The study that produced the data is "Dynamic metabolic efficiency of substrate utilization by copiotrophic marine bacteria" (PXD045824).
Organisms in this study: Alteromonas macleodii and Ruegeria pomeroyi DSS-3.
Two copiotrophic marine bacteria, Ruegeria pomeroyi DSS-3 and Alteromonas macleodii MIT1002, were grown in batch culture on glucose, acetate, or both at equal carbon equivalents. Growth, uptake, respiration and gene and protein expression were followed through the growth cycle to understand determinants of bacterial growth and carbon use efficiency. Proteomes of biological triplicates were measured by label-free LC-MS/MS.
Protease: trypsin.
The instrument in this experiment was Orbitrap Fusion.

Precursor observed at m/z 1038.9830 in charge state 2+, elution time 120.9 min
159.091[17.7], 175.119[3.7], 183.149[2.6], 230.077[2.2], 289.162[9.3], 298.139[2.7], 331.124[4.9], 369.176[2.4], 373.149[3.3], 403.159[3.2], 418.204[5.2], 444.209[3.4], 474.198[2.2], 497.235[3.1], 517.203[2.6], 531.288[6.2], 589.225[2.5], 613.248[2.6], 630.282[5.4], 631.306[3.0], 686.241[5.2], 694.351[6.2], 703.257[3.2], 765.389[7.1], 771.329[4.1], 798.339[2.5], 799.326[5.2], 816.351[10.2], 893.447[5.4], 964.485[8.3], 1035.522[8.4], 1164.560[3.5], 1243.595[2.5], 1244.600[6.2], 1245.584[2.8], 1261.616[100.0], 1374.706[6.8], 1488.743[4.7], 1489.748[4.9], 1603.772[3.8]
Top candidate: ADWTDNLPEAAQAYLENR
Reliability: confident, 99%
Calculated monoisotopic mass: 2075.9548 Da; Error: -1.6 ppm; Share of listed intensity explained: 93%; Backbone bonds with an ion: 15 of 17; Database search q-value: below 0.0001; From protein: Glutamine synthetase family protein (SPO1300, Q5LTW2); Position in protein: 2-19; Taxon: Ruegeria pomeroyi; Neutral mass: 2075.951 Da; Residues whose order the peaks leave open: A1-W3
Assigned peaks: y11 1261.616 | imm(W) 159.091 | b7 816.351 | y2 289.162 | y9 1035.522 | y8 964.485 | y6 765.389 | y12 1374.706 | y4 531.288 | y5 694.351 | y11-17 1244.600 | y7 893.447 | b6-17 686.241 | y3 418.204 | b7-17 799.326 | y13 isotope 1489.748 | int(TDN) 331.124 | y13 1488.743 | y14 1603.772 | y1 175.119 | y10 1164.560 | int(TDNL) 444.209 | b3 373.149 | int(DWT) 403.159 | int(PEAAQ) 497.235 | y11^2 631.306 | int(PEA) 298.139 | int(WTDN) 517.203 | b7-18 798.339 | y11-18 1243.595 | b5 589.225 | int(PEAA) 369.176 | int(DN) 230.077 | b4 474.198